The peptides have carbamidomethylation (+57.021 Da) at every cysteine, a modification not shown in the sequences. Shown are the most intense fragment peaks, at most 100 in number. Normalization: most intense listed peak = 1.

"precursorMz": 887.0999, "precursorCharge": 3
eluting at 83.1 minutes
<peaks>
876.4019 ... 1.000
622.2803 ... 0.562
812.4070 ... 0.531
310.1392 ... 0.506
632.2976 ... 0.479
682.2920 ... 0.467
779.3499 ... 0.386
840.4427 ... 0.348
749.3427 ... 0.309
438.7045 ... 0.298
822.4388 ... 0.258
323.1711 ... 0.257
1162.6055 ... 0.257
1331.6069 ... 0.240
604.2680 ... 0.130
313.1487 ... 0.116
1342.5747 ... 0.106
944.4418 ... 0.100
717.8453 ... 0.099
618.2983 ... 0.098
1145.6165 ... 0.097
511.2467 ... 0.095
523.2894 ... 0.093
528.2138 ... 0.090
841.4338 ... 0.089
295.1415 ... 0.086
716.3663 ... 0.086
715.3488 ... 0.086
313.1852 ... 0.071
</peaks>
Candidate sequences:
  ATLGPTPTTPPQPPDPSQPPPGPM(ox)QH (prob. 60%)
Neutral mass: 2658.278 Da
Explained peaks:
y6	682.2920
y7 +P	779.3499
y8 +P	876.4019
y8²⁺	438.7045
y14²⁺	749.3427
b9	840.4427
b12 +PPQ	1162.6055
y6-CH4SO	618.2983
y7-CH4SO	715.3488
y8-CH4SO	812.4070
b6-H2O	523.2894
b9-H2O	822.4388
int. PSQ-H2O	295.1415
int. PPD	310.1392
int. PSQ	313.1487
int. PPQ	323.1711
int. PPDPSQ	622.2803
int. PPQPPD	632.2976

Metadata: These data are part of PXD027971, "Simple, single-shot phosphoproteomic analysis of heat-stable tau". Organisms in this study: Macaca mulatta and Rattus norvegicus. The sample: material: dorsolateral prefrontal cortex; time: 7 years of age; age group: young; extract: heat-stable fraction, total lysate (unenriched). Enzyme used for proteolysis: trypsin. The instrument used was Q Exactive.